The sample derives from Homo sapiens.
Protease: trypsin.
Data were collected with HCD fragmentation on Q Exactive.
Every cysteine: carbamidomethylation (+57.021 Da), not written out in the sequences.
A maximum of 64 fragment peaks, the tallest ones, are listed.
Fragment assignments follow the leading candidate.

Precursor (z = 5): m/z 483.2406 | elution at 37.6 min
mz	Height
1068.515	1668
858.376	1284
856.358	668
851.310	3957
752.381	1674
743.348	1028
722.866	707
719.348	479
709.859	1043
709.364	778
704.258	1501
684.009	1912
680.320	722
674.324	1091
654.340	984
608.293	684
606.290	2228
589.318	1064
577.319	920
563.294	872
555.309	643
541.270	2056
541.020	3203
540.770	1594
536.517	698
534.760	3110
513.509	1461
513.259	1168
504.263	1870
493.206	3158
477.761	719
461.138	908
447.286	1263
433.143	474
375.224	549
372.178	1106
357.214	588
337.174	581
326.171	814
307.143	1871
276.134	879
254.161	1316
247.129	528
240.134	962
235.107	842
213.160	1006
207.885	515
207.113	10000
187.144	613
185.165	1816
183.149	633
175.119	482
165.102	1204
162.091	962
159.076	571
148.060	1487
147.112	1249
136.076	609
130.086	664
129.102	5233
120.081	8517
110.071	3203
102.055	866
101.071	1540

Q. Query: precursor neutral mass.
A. By the relation M = (m/z − 1.00728) × 5, M is 2411.167 Da.

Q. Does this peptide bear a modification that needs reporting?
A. No modification to report.

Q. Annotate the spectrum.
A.
147.112: y1
307.143: y2
493.206: y4
606.290: y5
743.348: y6
372.178: y6^2+
858.376: y7
1068.515: y9
534.760: y9^2+
608.293: y10^2+
680.320: y12^2+
684.009: y18^3+
235.107: b2
129.102: y1-H2O
130.086: y1-NH3
207.113: a2
254.161: internal PR
276.134: internal FQ
326.171: internal PLD
563.294: internal PRPPD
101.071: immonium Q
102.055: immonium E
110.071: immonium H
120.081: immonium F

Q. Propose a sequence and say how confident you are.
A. SFQPRPPDKGSFPLDHLGECK
Reliability: high

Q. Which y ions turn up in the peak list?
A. y1, y2, y4, y5, y6, y7, y9, y10, y12 and y18.

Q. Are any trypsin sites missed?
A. Cleavage was missed after K9, for a total of 1.

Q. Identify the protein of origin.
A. Cytochrome c oxidase assembly protein COX19 (COX19, Q49B96), residues 11 to 31.

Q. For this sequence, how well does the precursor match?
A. The calculated m/z equals 483.2411; accordingly, the error equals -1.1 ppm.